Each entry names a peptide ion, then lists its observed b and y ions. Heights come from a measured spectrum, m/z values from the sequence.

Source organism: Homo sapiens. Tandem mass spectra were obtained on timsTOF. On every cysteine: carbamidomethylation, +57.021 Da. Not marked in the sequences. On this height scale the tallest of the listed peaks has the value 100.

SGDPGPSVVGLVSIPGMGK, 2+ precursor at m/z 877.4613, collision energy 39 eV
260.088 = 24 = b3; 335.175 = 22 = y3; 357.140 = 22 = b4; 392.196 = 35 = y4; 414.162 = 28 = b5; 489.249 = 100 = y5
511.215 = 15 = b6; 598.247 = 13 = b7; 602.333 = 13 = y6; 689.365 = 37 = y7; 697.315 = 44 = b8; 788.433 = 26 = y8
796.384 = 20 = b9; 853.405 = 9 = b10; 901.518 = 14 = y9; 958.539 = 34 = y10; 966.489 = 19 = b11; 1057.607 = 34 = y11
1065.557 = 18 = b12; 1152.589 = 10 = b13; 1156.676 = 7 = y12; 1243.708 = 20 = y13; 1265.674 = 18 = b14; 1340.761 = 10 = y14
1397.782 = 7 = y15; 1419.748 = 9 = b16; 1494.835 = 11 = y16; 1550.788 = 20 = b17

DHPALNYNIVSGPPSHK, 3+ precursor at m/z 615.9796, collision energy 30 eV
421.183 = 57 = b4; 463.212 = 100 = b8^2+; 519.754 = 94 = b9^2+; 534.267 = 70 = b5; 565.309 = 32 = y5; 622.331 = 55 = y6
648.310 = 81 = b6; 709.363 = 36 = y7; 797.423 = 25 = y15^2+; 808.431 = 88 = y8; 925.416 = 40 = b8; 1035.558 = 32 = y10
1038.500 = 27 = b9

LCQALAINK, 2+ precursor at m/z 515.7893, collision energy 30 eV
261.156 = 39 = y2; 274.122 = 35 = b2; 374.240 = 12 = y3; 402.181 = 30 = b3; 445.277 = 24 = y4; 473.218 = 28 = b4
558.361 = 56 = y5; 586.302 = 24 = b5; 629.398 = 100 = y6; 657.339 = 65 = b6; 757.457 = 41 = y7; 770.423 = 26 = b7
884.466 = 26 = b8; 917.487 = 40 = y8

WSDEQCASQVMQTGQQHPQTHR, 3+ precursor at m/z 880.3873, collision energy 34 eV
274.119 = 55 = b2; 389.146 = 36 = b3; 413.226 = 60 = y3; 518.188 = 37 = b4; 595.295 = 100 = y10^2+; 638.337 = 25 = y5
646.247 = 56 = b5; 659.324 = 61 = y11^2+; 724.844 = 48 = y12^2+; 774.378 = 34 = y13^2+; 775.396 = 48 = y6; 806.277 = 21 = b6
838.408 = 27 = y14^2+; 877.315 = 33 = b7; 881.924 = 56 = y15^2+; 903.454 = 13 = y7; 917.442 = 57 = y16^2+; 964.346 = 14 = b8
997.458 = 57 = y17^2+; 1001.413 = 36 = b17^2+; 1031.513 = 22 = y8; 1061.487 = 38 = y18^2+; 1088.534 = 32 = y9; 1092.405 = 20 = b9
1126.008 = 24 = y19^2+; 1183.522 = 44 = y20^2+; 1189.582 = 40 = y10; 1227.038 = 46 = y21^2+; 1233.021 = 56 = b21^2+; 1322.514 = 15 = b11

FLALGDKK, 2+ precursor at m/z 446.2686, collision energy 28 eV
261.160 = 6 = b2; 275.208 = 22 = y2; 332.197 = 5 = b3; 390.235 = 5 = y3; 447.256 = 11 = y4; 502.302 = 7 = b5
560.340 = 23 = y5; 617.329 = 4 = b6; 631.377 = 100 = y6; 744.461 = 26 = y7; 745.424 = 3 = b7

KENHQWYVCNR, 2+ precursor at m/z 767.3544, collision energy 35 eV
449.193 = 100 = y3; 509.247 = 54 = b4; 548.261 = 67 = y4; 637.305 = 53 = b5; 711.324 = 46 = y5; 823.385 = 46 = b6
897.404 = 79 = y6; 1025.462 = 66 = y7; 1162.521 = 29 = y8; 1405.607 = 46 = y10

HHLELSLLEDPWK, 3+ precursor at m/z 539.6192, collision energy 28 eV
388.209 = 45 = b3; 430.245 = 65 = y3; 517.252 = 36 = b4; 545.272 = 90 = y4; 630.336 = 61 = b5; 674.314 = 100 = y5
717.368 = 69 = b6; 787.398 = 68 = y6; 830.452 = 34 = b7; 900.483 = 36 = y7; 987.515 = 74 = y8; 1100.599 = 54 = y9

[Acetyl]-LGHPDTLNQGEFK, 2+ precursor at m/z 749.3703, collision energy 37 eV
294.181 = 48 = y2; 350.182 = 100 = b3; 423.224 = 14 = y3; 447.235 = 8 = b4; 480.245 = 32 = y4; 562.262 = 24 = b5
608.304 = 10 = y5; 663.310 = 10 = b6; 722.347 = 10 = y6; 776.394 = 12 = b7; 835.431 = 17 = y7; 890.437 = 22 = b8
936.479 = 7 = y8; 1018.495 = 8 = b9; 1051.505 = 19 = y9; 1075.517 = 13 = b10; 1148.558 = 93 = y10; 1204.559 = 11 = b11
1285.617 = 17 = y11; 1342.639 = 8 = y12; 1351.628 = 12 = b12

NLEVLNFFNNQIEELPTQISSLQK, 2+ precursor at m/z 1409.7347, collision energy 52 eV
275.171 = 60 = y2; 456.245 = 50 = b4; 475.287 = 59 = y4; 562.320 = 99 = y5; 569.329 = 100 = b5; 675.404 = 32 = y6
803.462 = 44 = y7; 830.441 = 38 = b7; 977.509 = 41 = b8; 1001.563 = 64 = y9; 1114.647 = 31 = y10; 1333.654 = 85 = b11
1372.732 = 22 = y12; 1446.738 = 39 = b12; 1575.780 = 20 = b13

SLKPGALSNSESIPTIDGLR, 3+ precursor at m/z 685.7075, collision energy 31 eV
329.218 = 5 = b3; 345.224 = 8 = y3; 386.222 = 42 = y7^2+; 460.251 = 7 = y4; 478.264 = 8 = b10^2+; 542.785 = 11 = b11^2+
554.330 = 7 = b6; 573.336 = 13 = y5; 586.301 = 7 = b12^2+; 642.843 = 26 = b13^2+; 667.414 = 8 = b7; 674.383 = 6 = y6
741.894 = 10 = b15^2+; 754.446 = 7 = b8; 771.436 = 100 = y7; 863.952 = 6 = y17^2+; 868.489 = 14 = b9; 884.460 = 7 = b18^2+
884.520 = 5 = y8; 928.000 = 4 = y18^2+; 955.521 = 3 = b10; 971.552 = 16 = y9; 1084.563 = 11 = b11; 1100.595 = 4 = y10
1171.595 = 17 = b12; 1284.679 = 7 = b13

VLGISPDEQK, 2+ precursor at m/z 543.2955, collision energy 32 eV
213.160 = 30 = b2; 270.181 = 25 = b3; 383.265 = 40 = b4; 404.214 = 44 = y3; 519.241 = 31 = y4; 616.294 = 100 = y5
682.377 = 27 = b7; 703.326 = 47 = y6; 816.410 = 23 = y7; 873.431 = 60 = y8; 939.478 = 16 = b9; 986.515 = 20 = y9

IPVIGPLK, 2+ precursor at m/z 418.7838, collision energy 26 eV
310.213 = 52 = b3; 357.250 = 40 = y3; 414.271 = 96 = y4; 423.297 = 40 = b4; 480.318 = 57 = b5; 527.355 = 73 = y5
577.371 = 61 = b6; 626.424 = 100 = y6; 690.455 = 43 = b7; 723.476 = 48 = y7